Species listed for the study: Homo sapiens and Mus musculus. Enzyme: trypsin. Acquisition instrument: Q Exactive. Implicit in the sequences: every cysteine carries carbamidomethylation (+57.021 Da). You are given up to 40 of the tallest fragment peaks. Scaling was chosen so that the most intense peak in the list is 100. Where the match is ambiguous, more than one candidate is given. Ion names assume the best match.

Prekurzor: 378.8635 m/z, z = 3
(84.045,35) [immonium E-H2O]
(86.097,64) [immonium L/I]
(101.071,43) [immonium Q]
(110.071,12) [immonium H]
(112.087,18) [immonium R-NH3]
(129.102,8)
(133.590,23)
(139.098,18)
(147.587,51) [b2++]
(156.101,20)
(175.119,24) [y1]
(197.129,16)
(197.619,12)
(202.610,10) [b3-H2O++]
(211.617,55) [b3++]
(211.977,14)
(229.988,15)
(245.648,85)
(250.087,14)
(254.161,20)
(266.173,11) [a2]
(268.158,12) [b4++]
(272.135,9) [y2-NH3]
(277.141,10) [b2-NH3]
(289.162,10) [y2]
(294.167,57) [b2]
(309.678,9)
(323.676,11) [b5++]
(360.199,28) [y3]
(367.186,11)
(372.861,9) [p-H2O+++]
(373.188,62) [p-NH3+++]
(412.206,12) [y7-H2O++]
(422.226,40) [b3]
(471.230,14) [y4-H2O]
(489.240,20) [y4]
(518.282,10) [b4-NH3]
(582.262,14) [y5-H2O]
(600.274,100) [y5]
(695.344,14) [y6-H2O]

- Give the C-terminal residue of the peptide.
  R, arginine.

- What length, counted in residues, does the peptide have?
  Its length is 9 residues.

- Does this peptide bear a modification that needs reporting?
  Yes, list ammonia loss on Q5.

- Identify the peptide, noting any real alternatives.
  RHQLQ[-17.0265]EANR
Match probability: 0.90

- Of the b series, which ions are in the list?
  b2, b3, b4 and b5.

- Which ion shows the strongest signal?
  What appears at m/z 600.274 is y5, namely the last 5 residues (QEANR), charge 1+.

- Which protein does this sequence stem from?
  Clustered mitochondria protein homolog (Cluh, Q5SW19, Mus musculus), residues 1265 to 1273.

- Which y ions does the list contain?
  y1, y2, y3, y4 and y5.